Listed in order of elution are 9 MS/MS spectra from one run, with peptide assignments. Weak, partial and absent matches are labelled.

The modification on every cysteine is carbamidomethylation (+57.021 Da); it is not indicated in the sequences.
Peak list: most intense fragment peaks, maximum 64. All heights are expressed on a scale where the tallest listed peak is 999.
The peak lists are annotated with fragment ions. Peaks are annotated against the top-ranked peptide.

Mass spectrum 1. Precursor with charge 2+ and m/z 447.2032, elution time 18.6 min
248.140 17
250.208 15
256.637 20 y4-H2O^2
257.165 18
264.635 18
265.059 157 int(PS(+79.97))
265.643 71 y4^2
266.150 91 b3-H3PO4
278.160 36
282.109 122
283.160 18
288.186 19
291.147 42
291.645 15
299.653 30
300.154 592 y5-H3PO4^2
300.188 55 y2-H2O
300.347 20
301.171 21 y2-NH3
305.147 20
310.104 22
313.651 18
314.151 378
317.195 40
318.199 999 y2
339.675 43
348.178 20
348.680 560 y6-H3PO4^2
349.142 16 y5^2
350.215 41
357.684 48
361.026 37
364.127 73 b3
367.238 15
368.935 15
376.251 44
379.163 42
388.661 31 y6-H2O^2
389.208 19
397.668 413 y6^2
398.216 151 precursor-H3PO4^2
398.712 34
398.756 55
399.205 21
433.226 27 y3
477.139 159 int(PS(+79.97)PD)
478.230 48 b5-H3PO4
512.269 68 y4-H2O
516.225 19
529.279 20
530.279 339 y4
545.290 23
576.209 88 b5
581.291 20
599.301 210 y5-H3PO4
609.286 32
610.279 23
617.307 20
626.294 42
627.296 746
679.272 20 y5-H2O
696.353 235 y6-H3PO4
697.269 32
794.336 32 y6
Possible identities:
1. VPS(+79.97)PDHR(+6.02) 0.99
Intensity explained: 66%; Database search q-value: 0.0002; Neutral mass: 892.392 Da

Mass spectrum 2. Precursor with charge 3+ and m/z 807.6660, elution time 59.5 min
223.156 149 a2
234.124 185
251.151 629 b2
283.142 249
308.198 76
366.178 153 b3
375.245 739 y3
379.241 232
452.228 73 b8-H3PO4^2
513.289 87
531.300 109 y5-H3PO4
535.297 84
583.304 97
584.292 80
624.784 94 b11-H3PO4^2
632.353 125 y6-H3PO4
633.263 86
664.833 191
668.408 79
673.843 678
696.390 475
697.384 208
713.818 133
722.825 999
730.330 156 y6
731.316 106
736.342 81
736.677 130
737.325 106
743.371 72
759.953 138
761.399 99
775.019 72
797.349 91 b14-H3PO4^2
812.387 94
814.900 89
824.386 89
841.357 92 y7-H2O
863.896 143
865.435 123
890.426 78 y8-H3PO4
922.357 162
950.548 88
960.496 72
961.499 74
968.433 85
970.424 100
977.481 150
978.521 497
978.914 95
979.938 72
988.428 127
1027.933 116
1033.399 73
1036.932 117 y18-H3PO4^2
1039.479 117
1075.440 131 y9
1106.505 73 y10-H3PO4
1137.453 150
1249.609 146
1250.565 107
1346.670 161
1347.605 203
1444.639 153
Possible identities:
1. LHDFLAHS(+79.97)SEESEETSS(+79.97)PPR(+6.02) 0.75
2. LHDFLAHSS(+79.97)EESEETSS(+79.97)PPR(+6.02) 0.10
3. LHDFLAHS(+79.97)SEESEETS(+79.97)SPPR(+6.02) 0.10
The doubt is over which residue is modified.
Neutral mass: 2419.976 Da

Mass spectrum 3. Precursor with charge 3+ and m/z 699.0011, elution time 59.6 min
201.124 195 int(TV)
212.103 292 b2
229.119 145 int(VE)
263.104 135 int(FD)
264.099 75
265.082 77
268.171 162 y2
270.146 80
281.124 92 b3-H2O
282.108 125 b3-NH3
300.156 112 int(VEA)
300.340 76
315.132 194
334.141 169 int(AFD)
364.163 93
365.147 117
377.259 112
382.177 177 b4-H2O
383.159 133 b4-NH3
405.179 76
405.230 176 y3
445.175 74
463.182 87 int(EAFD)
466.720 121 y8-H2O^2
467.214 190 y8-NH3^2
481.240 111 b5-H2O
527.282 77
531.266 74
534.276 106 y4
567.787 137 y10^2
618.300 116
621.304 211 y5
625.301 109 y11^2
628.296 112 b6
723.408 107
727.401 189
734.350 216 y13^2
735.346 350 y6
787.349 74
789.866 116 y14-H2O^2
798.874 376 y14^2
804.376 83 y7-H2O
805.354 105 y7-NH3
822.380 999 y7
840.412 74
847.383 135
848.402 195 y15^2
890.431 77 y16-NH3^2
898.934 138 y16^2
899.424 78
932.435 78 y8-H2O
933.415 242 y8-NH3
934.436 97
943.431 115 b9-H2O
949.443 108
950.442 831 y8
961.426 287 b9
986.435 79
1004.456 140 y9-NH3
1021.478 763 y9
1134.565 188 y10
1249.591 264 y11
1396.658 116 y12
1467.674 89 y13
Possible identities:
1. NPSTVEAFDLAQSNSEHSR(+6.02) 0.99
Intensity explained: 80%; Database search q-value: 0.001; Neutral mass: 2093.981 Da

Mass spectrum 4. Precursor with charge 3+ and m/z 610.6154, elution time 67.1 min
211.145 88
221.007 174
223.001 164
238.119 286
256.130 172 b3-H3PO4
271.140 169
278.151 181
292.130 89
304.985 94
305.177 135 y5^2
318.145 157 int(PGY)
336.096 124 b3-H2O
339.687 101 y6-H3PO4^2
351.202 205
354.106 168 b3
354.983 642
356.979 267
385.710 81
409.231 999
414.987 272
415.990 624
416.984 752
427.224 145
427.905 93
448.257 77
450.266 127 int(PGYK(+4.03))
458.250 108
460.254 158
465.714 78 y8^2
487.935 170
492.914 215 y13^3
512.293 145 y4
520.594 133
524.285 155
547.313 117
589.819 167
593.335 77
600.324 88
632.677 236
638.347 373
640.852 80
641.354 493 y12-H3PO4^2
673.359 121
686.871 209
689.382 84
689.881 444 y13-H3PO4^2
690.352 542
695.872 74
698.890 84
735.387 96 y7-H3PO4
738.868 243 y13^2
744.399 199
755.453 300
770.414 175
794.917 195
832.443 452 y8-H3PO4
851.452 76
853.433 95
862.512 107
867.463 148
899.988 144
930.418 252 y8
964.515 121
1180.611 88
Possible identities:
1. T(+79.97)ATPPGYK(+4.03)PGS(+79.97)PPSFR(+6.02) 0.65
2. TAT(+79.97)PPGYK(+4.03)PGS(+79.97)PPSFR(+6.02) 0.25
The doubt is over which residue is modified.
Neutral mass: 1828.824 Da

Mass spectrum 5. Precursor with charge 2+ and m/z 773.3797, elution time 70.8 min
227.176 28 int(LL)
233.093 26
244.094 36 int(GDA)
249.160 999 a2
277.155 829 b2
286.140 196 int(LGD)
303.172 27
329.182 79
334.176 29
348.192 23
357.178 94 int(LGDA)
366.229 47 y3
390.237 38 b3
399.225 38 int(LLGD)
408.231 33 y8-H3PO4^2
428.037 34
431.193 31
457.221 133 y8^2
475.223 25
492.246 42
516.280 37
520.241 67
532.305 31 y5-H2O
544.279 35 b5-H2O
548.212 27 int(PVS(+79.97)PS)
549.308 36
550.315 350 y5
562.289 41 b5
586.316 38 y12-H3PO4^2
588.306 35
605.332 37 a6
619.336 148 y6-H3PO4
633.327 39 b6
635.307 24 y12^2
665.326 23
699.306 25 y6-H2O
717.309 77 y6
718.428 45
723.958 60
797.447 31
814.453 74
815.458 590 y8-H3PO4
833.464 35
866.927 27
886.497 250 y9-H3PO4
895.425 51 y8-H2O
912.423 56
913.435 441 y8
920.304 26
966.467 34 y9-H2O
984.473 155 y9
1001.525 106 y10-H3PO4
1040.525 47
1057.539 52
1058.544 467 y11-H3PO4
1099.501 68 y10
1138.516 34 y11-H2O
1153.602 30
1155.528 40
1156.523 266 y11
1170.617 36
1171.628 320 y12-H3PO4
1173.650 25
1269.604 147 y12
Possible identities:
1. YLLGDAPVS(+79.97)PSSQK(+4.03) 0.99
Intensity explained: 85%; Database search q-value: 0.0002; Neutral mass: 1544.745 Da

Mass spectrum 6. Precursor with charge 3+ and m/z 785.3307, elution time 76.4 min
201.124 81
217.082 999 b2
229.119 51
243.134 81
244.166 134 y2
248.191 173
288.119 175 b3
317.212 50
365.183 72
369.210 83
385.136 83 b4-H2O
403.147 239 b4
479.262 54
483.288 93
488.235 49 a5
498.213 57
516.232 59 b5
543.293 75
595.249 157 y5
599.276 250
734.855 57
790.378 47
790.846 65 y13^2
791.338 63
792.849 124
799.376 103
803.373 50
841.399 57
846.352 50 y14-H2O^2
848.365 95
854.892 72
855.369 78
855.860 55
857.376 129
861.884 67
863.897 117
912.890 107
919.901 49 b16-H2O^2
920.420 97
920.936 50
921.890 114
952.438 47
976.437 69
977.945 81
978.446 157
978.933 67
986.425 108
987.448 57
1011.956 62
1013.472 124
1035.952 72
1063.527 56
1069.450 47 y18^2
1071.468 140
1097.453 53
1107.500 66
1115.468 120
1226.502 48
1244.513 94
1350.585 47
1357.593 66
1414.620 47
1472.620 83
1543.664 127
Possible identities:
1. SEADLEESFNEHELEPSS(+79.97)PK 0.70
2. SEADLEESFNEHELEPS(+79.97)SPK 0.15
The doubt is over which residue is modified.
Neutral mass: 2352.970 Da

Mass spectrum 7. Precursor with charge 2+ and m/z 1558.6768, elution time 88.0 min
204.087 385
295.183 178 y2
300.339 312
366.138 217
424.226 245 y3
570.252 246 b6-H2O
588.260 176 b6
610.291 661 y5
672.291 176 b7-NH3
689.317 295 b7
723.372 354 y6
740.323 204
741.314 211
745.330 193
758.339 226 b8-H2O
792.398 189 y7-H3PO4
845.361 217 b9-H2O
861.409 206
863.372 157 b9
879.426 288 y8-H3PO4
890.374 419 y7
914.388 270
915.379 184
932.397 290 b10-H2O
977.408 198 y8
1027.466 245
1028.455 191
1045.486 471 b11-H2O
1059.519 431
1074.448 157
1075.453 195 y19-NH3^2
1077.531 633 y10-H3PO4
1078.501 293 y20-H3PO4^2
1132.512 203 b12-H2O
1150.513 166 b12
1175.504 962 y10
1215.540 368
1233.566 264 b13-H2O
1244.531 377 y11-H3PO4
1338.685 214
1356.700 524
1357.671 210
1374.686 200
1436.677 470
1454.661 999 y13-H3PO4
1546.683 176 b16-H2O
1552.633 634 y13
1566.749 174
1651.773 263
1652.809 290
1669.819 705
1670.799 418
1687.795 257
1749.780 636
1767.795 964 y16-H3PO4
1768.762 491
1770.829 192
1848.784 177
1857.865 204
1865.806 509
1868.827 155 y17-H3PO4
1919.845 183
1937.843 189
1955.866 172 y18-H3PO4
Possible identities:
1. NSVDTATSSSLSTPSEPLS(+79.97)PTSS(+79.97)LGEER(+6.02)N 0.90
2. NSVDTATSSSLSTPSEPLS(+79.97)PTS(+79.97)SLGEER(+6.02)N 0.05
The doubt is over which residue is modified.
Intensity explained: 53%; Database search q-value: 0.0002; Neutral mass: 3115.339 Da

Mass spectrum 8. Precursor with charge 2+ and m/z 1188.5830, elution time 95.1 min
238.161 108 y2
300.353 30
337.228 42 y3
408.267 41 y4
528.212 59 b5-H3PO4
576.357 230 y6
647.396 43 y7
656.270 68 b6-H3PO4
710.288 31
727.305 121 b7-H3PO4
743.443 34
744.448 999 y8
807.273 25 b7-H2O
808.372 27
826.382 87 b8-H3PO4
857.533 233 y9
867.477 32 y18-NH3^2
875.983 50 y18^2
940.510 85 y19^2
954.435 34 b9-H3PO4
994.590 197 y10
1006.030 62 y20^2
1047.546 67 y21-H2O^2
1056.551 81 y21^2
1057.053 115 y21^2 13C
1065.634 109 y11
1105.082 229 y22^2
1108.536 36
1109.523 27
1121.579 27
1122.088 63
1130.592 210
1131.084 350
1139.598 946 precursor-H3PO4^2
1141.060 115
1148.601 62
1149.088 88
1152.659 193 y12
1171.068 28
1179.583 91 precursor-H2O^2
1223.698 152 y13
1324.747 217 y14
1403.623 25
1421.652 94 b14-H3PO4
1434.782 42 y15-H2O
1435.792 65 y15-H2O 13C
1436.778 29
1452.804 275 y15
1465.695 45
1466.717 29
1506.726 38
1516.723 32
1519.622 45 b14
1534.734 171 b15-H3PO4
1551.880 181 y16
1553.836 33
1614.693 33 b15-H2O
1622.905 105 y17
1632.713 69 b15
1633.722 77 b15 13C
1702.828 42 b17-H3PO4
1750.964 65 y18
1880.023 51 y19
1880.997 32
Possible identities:
1. S(+79.97)PTMEQAVQTASAHLPAPAAVGR(+6.02) 0.98
Intensity explained: 81%; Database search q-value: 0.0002; Neutral mass: 2375.151 Da

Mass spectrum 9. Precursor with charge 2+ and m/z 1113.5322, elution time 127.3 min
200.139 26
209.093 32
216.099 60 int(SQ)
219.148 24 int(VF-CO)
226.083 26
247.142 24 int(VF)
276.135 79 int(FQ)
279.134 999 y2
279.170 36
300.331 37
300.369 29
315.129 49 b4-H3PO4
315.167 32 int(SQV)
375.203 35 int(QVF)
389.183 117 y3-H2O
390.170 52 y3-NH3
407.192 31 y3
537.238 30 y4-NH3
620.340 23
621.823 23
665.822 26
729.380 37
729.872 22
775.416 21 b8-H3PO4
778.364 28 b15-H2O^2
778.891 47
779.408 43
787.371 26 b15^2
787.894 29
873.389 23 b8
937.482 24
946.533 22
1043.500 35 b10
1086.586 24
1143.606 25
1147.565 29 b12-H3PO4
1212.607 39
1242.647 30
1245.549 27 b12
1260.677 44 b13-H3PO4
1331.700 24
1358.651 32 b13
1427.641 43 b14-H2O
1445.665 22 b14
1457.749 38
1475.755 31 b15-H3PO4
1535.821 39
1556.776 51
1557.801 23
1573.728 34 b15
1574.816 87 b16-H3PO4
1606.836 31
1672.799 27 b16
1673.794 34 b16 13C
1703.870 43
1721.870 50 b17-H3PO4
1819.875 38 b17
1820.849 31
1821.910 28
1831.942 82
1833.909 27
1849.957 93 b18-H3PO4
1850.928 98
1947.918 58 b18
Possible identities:
1. SSS(+79.97)APLIHGLSDLSQVFQPY 0.40
2. S(+79.97)SSAPLIHGLSDLSQVFQPY 0.40
3. SS(+79.97)SAPLIHGLSDLSQVFQPY 0.15
The doubt is over which residue is modified.
Neutral mass: 2225.050 Da

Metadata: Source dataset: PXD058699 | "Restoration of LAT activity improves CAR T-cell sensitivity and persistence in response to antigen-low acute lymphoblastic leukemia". The sample was taken from Homo sapiens. The sample: strain: Jurkat (CD22BBz CAR clone) co-incubated with NALM6; material: cells; time: 15 min co-incubation; extract: phosphopeptides (TiO2 and Fe-NTA enrichment); fraction: high pH fraction 11. Proteins were digested with trypsin. Setup: Q Exactive HF-X, HCD.